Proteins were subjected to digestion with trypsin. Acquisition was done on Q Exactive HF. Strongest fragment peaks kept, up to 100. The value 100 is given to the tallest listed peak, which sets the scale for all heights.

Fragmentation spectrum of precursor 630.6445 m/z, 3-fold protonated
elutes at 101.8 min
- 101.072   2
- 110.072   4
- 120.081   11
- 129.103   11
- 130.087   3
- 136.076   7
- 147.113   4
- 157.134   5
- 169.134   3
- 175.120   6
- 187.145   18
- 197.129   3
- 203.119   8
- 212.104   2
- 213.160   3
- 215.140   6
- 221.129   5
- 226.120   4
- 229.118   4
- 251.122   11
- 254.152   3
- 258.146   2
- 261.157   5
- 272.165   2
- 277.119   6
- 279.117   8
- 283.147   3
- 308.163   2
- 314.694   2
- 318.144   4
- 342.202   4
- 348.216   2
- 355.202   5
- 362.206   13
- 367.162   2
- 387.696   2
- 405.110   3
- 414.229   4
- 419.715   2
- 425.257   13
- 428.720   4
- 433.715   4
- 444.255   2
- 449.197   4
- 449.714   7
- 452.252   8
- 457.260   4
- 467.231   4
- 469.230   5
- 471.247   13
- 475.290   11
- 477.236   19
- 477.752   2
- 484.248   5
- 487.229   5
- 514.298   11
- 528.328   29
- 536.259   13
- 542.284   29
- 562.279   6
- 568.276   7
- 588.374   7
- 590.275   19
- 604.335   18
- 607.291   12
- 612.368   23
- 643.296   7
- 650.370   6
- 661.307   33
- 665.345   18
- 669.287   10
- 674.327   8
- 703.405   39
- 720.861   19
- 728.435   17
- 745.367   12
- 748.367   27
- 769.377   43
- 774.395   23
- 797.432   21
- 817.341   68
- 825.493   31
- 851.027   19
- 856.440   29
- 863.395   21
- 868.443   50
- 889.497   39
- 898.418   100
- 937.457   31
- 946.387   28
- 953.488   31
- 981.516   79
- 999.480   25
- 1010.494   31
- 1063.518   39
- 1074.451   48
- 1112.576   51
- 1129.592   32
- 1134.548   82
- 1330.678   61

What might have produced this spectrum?
RAWGAC[+57.0215]DEQLVELTNK - 0.99

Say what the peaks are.
147.113 → y(1)+
261.157 → y(2)+
362.206 → y(3)+
475.290 → y(4)+
604.335 → y(5)+
703.405 → y(6)+
414.229 → b(3)+
471.247 → b(4)+
542.284 → b(5)+
817.341 → b(7)+
946.387 → b(8)+
1074.451 → b(9)+
129.103 → y(1)-H2O+
130.087 → y(1)-NH3+
863.395 → b(15)-H2O++
101.072 → Q immonium